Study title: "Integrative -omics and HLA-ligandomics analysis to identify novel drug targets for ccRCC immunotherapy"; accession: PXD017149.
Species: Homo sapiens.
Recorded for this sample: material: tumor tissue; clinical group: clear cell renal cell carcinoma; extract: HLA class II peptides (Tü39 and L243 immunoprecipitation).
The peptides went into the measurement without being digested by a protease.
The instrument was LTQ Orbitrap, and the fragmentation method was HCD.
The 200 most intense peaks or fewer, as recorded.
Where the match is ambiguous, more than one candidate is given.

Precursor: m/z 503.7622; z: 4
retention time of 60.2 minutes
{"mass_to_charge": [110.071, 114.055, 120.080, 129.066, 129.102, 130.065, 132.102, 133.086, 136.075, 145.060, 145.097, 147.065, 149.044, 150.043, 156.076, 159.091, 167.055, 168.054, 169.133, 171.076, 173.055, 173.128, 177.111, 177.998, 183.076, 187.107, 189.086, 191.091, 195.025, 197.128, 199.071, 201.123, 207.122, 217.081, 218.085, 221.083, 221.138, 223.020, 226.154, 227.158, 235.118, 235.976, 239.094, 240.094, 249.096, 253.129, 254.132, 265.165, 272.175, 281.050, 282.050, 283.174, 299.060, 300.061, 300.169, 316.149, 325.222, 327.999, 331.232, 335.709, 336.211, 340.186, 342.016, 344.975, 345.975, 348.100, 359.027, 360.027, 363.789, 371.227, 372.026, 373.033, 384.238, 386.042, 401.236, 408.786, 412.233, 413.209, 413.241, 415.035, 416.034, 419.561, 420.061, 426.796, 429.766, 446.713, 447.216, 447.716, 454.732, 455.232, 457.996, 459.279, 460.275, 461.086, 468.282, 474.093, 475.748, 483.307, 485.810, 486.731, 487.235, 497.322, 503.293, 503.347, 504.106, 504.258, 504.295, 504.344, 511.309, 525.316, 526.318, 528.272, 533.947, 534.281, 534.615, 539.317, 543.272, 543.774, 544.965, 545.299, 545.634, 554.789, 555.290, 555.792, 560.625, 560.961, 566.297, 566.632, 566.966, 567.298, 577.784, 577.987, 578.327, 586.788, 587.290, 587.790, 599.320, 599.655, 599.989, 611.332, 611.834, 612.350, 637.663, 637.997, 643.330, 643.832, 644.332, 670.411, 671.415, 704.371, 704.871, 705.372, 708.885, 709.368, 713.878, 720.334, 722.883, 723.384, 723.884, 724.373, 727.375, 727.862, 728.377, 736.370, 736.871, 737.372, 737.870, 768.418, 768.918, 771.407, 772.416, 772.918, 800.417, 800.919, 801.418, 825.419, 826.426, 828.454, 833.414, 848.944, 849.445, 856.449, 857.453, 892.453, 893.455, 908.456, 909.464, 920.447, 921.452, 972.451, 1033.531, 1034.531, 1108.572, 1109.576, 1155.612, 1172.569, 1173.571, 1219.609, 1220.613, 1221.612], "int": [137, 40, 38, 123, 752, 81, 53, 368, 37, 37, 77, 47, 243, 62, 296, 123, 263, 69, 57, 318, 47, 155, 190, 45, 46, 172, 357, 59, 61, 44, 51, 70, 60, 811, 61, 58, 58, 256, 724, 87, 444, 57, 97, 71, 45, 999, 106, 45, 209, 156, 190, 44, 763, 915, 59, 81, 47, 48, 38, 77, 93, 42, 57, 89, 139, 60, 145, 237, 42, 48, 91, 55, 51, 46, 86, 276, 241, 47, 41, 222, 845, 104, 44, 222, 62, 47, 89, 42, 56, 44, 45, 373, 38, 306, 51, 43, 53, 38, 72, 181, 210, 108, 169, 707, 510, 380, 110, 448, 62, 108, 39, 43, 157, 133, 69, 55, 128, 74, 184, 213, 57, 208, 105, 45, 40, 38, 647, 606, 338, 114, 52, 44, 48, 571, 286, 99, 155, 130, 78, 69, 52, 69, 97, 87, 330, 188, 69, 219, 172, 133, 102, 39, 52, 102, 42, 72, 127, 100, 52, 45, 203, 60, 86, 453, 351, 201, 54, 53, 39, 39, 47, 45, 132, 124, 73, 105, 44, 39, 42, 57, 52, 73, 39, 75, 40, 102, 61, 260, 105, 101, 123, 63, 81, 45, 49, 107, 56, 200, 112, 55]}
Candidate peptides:
#1 TDVPKWISIM(+15.99)TERSVPH	0.99
Mods: oxidation on M10; Chemical formula: C89H142N24O27S; Order not fixed by the main ion series: E12-V15
Explained peaks: y2 253.129 | b2 217.081 | y14(3+) 566.297 | y14(3+) iso1 566.632 | y10(2+) 586.788 | y12(2+) 736.370 | y2-H2O 235.118 | a2 189.086 | y12(2+) iso1 736.871 | y14(3+) iso2 566.966 | y11(2+) 643.330 | y1 156.076 | y10(2+) iso1 587.290 | internal PKW 412.233 | y8(2+) iso1 487.235 | y10-CH4SO(2+) 554.789 | b6 727.375 | y12(2+) iso2 737.372 | y11(2+) iso1 643.832 | y8(2+) 486.731 | y13(3+) 533.947 | y15(3+) 599.320 | imm H 110.071 | y13(3+) iso1 534.281 | y12-CH4SO(2+) 704.371 | y13(2+) 800.417 | y15(3+) iso1 599.655 | y9(2+) 543.272 | y13(2+) iso1 800.919 | imm W 159.091 | y14(3+) iso3 567.298 | internal PKWI 525.316 | y10 1172.569 | y2 iso1 254.132 | y10-CH4SO(2+) iso1 555.290 | y7 825.419 | y12-CH4SO(2+) iso1 704.871 | b6-H2O 709.368 | y8-CH4SO 908.456 | y8 972.451 | y10(2+) iso2 587.790 | y16(3+) 637.663 | y16(3+) iso1 637.997 | b6 iso1 728.377 | y10-CH4SO 1108.572 | b3 316.149 | y15(3+) iso2 599.989 | y9(2+) iso1 543.774 | y13(2+) iso2 801.418 | y13(3+) iso2 534.615 | y11-CH4SO(2+) 611.332 | y11(2+) iso2 644.332 | internal PKWIS 612.350 | b2 iso1 218.085 | y8-CH4SO iso1 909.464 | y12-NH3(2+) 727.862 | y14(2+) 848.944 | y10 iso1 1173.571 | y8-CH4SO(2+) 454.732 | y12(2+) iso3 737.870 | y13-CH4SO(2+) 768.418 | y11-CH4SO(2+) iso1 611.834 | y14(2+) iso1 849.445 | y10-H2O(2+) 577.784 | b2-H2O 199.071 | internal VPK 325.222 | y6 724.373 | y10-CH4SO(2+) iso2 555.792 | y10-CH4SO iso1 1109.576 | y8-CH4SO(2+) iso1 455.232 | y7 iso1 826.426 | y12-CH4SO(2+) iso2 705.372 | internal PKWI iso1 526.318 | y13-CH4SO(2+) iso1 768.918